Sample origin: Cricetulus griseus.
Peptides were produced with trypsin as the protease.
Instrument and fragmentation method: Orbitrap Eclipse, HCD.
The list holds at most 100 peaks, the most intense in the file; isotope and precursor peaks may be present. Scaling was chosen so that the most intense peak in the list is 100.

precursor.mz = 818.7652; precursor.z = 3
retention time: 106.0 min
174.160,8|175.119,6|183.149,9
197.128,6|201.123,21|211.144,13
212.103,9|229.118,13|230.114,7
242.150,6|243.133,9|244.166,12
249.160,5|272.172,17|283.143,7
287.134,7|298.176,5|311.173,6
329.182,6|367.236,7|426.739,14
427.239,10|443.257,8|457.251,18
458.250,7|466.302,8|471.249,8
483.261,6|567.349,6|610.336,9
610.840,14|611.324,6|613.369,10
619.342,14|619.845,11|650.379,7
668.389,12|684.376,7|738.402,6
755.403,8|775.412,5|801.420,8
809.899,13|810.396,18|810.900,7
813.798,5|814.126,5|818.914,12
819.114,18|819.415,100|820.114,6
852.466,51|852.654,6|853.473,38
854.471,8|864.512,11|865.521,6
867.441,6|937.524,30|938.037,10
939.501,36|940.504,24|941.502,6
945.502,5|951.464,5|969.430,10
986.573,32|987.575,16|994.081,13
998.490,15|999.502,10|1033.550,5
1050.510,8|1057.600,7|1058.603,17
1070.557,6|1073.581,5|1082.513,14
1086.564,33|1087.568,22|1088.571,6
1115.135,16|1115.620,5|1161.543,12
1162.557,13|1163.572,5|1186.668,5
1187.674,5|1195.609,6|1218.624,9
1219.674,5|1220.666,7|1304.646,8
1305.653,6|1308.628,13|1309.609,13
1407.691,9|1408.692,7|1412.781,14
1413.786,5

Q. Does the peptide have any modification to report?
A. None to report.

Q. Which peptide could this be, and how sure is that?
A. PLVGVTTPVTGQSMFSPANIGQPR
Probability: 0.99

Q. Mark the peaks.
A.
- y1, 175.119
- y2, 272.172
- y4, 457.251
- y6, 684.376
- y7, 755.403
- y8, 852.466
- y8²⁺, 426.739
- y9, 939.501
- y10, 1086.564
- y12, 1304.646
- b2, 211.144
- b4, 367.236
- b5, 466.302
- b6, 567.349
- b7, 668.389
- b9, 864.512
- y7-NH3, 738.402
- b7-H2O, 650.379
- b13-H2O, 1219.674
- b13-NH3, 1220.666
- a2, 183.149
- int. TGQ, 287.134
- int. TPV, 298.176
- y8²⁺ M+1, 427.239
- y8 M+1, 853.473
- y8 M+2, 854.471
- b9 M+1, 865.521
- y9 M+1, 940.504
- y9 M+2, 941.502
- y10 M+1, 1087.568
- y10 M+2, 1088.571
- y12 M+1, 1305.653

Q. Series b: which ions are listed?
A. b2, b4, b5, b6, b7 and b9.